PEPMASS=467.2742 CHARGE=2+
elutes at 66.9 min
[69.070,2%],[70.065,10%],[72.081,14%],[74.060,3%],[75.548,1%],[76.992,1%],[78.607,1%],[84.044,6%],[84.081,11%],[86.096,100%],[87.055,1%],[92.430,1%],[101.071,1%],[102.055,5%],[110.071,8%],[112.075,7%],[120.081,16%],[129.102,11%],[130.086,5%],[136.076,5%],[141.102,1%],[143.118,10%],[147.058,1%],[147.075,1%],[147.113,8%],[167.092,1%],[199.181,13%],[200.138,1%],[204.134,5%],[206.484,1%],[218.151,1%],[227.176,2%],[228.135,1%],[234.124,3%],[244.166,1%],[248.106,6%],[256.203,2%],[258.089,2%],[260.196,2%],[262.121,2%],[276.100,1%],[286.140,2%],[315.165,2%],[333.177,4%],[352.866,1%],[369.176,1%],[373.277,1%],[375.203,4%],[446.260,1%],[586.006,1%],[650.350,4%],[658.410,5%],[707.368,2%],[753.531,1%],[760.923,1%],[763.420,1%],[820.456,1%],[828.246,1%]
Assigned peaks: 147.113 (y1 +K), 333.177 (y2 +E(cam)), 446.260 (y3 +L), 707.368 (y5 +NF), 820.456 (y6 +L), 227.176 (b2 +IL), 129.102 (y1-H2O), 130.086 (y1-NH3), 315.165 (y2-H2O), 199.181 (a2), 200.138 (LN-CO internal), 228.135 (LN internal), 234.124 (NF-CO internal), 262.121 (NF internal), 375.203 (LNF internal), 84.081 (imm. K-NH3), 86.096 (imm. L/I), 87.055 (imm. N), 120.081 (imm. F)
Candidate: ILNFLE(cam)K - 55% or LINFLE(cam)K - 5%
I/L variants: identical fragment masses.
Measured neutral mass: 932.534 Da

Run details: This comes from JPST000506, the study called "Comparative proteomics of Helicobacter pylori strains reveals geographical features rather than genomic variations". The sample: organism: Helicobacter pylori. enzyme=trypsin.